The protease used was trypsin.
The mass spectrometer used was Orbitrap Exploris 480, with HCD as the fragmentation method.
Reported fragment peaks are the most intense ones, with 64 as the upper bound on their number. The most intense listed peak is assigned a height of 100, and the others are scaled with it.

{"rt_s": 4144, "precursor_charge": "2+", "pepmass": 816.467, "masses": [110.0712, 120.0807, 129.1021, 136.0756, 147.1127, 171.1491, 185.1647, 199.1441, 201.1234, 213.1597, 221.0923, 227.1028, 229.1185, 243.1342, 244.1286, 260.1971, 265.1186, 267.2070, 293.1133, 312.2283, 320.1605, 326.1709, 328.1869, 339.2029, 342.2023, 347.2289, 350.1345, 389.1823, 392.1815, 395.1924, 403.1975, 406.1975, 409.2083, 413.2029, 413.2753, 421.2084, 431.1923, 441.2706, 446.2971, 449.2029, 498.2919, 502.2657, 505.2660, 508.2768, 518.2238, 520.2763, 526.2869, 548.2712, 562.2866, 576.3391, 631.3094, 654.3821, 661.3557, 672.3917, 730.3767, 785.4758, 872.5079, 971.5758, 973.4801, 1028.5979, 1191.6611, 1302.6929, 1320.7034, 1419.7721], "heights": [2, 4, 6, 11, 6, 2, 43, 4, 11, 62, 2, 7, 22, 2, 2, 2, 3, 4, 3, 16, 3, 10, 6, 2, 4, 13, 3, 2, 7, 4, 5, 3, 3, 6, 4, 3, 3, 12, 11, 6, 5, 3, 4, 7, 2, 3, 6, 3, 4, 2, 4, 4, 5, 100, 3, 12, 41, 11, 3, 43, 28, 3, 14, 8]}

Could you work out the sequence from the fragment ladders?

Given a precursor m/z of 816.467 and a charge of 2+, the neutral mass equals 1630.919 Da.

y series | from C-terminus | start H2O + H+ (19.018):
y1 147.1127: +128.0949 = K
y2 260.1971: +113.0844 = L/I
y3 347.2289: +87.0318 = S
y4 446.2971: +99.0682 = V
y6 672.3917: +226.0946 = possibly E + P (order not shown)
y7 785.4758: +113.0841 = L/I
y8 872.5079: +87.0321 = S
y9 971.5758: +99.0679 = V
y10 1028.5979: +57.0221 = G
y11 1191.6611: +163.0632 = Y
y12 1320.7034: +129.0423 = E
y13 1419.7721: +99.0687 = V
From the end of the y ladder to the whole peptide (MH+): 212.15 = possibly L/I + V (order not shown)

b ions: N-terminus first, starting mass one proton (1.007):
b2 213.1597: +212.1524 = possibly L/I + V (order not shown)
b3 312.2283: +99.0686 = V
b4 441.2706: +129.0423 = E
b6 661.3557: +220.0851 = possibly G + Y (order not shown)

From these steps alone: [212.1524]VEYGVSL[226.0946]VSLK. I and L are not distinguished.

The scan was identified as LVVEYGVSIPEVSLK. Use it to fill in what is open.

LV weighs 212.152, for the gap of 212.1524.
PE weighs 226.095, for the gap of 226.0946.
Peptide mass: 1630.918 Da (calculated).

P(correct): 0.99
Labelled peaks:
y1-H2O: 129.1021
Imm-Y: 136.0756
y1: 147.1127
VV-CO internal: 171.1491
a2: 185.1647
VV internal: 199.1441
SI internal: 201.1234
b2: 213.1597
YG internal: 221.0923
PE internal: 227.1028
VE internal: 229.1185
GVS internal: 244.1286
y2: 260.1971
EY-CO internal: 265.1186
EY internal: 293.1133
b3: 312.2283
YGV internal: 320.1605
PEV internal: 326.1709
VVE internal: 328.1869
y3: 347.2289
EYG internal: 350.1345
VEY internal: 392.1815
PEVS internal: 413.2029
a4: 413.2753
b4: 441.2706
y4: 446.2971
VEYG internal: 449.2029
PEVSL internal: 526.2869
y6-H2O: 654.3821
b6: 661.3557
y6: 672.3917
y7: 785.4758
y8: 872.5079
y9: 971.5758
y10: 1028.5979
y11: 1191.6611
y12-H2O: 1302.6929
y12: 1320.7034
y13: 1419.7721